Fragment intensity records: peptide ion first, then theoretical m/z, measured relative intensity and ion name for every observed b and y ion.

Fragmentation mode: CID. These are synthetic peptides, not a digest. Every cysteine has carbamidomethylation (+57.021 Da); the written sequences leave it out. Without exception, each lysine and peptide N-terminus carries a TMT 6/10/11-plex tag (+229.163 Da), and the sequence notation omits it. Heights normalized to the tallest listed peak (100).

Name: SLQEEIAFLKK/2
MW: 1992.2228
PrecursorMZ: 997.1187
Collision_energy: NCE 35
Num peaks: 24
317.2022 9 b(1)+
376.2757 55 y(1)+
430.2863 32 b(2)+
532.8652 9 y(5)++
558.3448 23 b(3)+
653.9286 9 y(7)++
687.3875 41 b(4)+
718.4499 5 y(8)++
733.5336 68 y(2)+
782.4792 23 y(9)++
809.4844 41 b(10)++
816.4301 100 b(5)+
839.0212 14 y(10)++
846.6177 55 y(3)+
929.5141 91 b(6)+
1000.5513 14 b(7)+
1064.7233 91 y(5)+
1147.6196 32 b(8)+
1177.8073 45 y(6)+
1260.7037 23 b(9)+
1306.8499 50 y(7)+
1435.8925 23 y(8)+
1563.9510 9 y(9)+
1617.9617 18 b(10)+

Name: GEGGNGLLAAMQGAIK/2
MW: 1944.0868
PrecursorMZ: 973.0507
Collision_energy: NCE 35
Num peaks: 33
376.2757 100 y(1)+
416.2343 17 b(2)+
473.2557 21 b(3)+
489.3598 38 y(2)+
530.2772 8 b(4)+
560.3969 12 y(3)+
617.4184 38 y(4)+
644.3201 21 b(5)+
701.3416 33 b(6)+
708.4157 4 y(12)++
736.9265 4 y(13)++
745.4769 21 y(5)+
765.4372 8 y(14)++
814.4257 67 b(7)+
829.9585 17 y(15)++
876.5175 58 y(6)+
927.5097 83 b(8)+
947.5546 54 y(7)+
998.5468 46 b(9)+
1018.5917 50 y(8)+
1069.5840 50 b(10)+
1131.6758 42 y(9)+
1200.6244 29 b(11)+
1244.7598 12 y(10)+
1301.7812 25 y(11)+
1328.6830 25 b(12)+
1385.7045 12 b(13)+
1415.8242 8 y(12)+
1456.7416 29 b(14)+
1472.8457 8 y(13)+
1529.8671 17 y(14)+
1569.8257 33 b(15)+
1658.9097 4 y(15)+

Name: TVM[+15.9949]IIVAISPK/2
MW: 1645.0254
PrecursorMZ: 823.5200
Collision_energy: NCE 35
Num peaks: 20
331.2179 10 b(1)+
376.2757 36 y(1)+
430.2863 18 b(2)+
473.3285 100 y(2)+
560.3605 70 y(3)+
577.3217 13 b(3)+
673.4446 32 y(4)+
690.4058 2 b(4)+
744.4817 47 y(5)+
803.4898 28 b(5)+
843.5501 34 y(6)+
902.5582 29 b(6)+
956.6342 24 y(7)+
973.5953 35 b(7)+
1069.7183 9 y(8)+
1086.6794 38 b(8)+
1173.7114 29 b(9)+
1216.7537 10 y(9)+
1270.7642 3 b(10)+
1315.8220 3 y(10)+

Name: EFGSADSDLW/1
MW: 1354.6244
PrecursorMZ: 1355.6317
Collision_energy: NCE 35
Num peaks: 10
506.2812 4 b(2)+
563.3027 4 b(3)+
650.3347 7 b(4)+
721.3718 6 b(5)+
793.3363 2 y(7)+
836.3987 55 b(6)+
923.4308 7 b(7)+
997.4261 2 y(9)+
1038.4578 100 b(8)+
1151.5417 50 b(9)+

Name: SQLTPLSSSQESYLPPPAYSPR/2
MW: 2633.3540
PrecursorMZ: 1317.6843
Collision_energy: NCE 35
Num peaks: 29
445.2608 5 b(2)+
522.2671 1 y(4)+
558.3448 11 b(3)+
593.3042 1 y(5)+
659.3926 17 b(4)+
690.3569 5 y(6)+
787.4097 13 y(7)+
869.5294 7 b(6)+
884.4625 100 y(8)+
939.9653 2 y(17)++
956.5614 4 b(7)+
988.4916 2 y(18)++
997.5466 12 y(9)+
1043.5934 4 b(8)+
1130.6255 4 b(9)+
1160.6099 4 y(10)+
1247.6418 10 y(11)+
1258.6841 5 b(10)+
1376.6844 3 y(12)+
1387.7267 7 b(11)+
1474.7587 5 b(12)+
1504.7430 2 y(13)+
1591.7751 4 y(14)+
1637.8220 12 b(13)+
1678.8071 4 y(15)+
1750.9060 37 b(14)+
1765.8391 4 y(16)+
1847.9589 2 b(15)+
1975.9760 14 y(18)+

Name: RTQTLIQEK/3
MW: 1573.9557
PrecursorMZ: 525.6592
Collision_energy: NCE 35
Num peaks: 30
188.6415 2 y(1)++
193.6393 1 b(1)++
244.1631 2 b(2)++
253.1628 1 y(2)++
308.1924 19 b(3)++
317.1921 5 y(3)++
358.7163 16 b(4)++
373.7341 4 y(4)++
376.2757 69 y(1)+
386.2713 6 b(1)+
415.2583 54 b(5)++
430.2762 4 y(5)++
471.8003 73 b(6)++
480.8000 24 y(6)++
487.3190 33 b(2)+
505.3183 100 y(2)+
535.8296 20 b(7)++
544.8293 6 y(7)++
595.3531 2 y(8)++
600.3509 19 b(8)++
615.3776 12 b(3)+
633.3769 68 y(3)+
716.4252 6 b(4)+
746.4610 23 y(4)+
829.5093 17 b(5)+
859.5450 6 y(5)+
942.5934 10 b(6)+
960.5927 2 y(6)+
1070.6520 2 b(7)+
1199.6946 1 b(8)+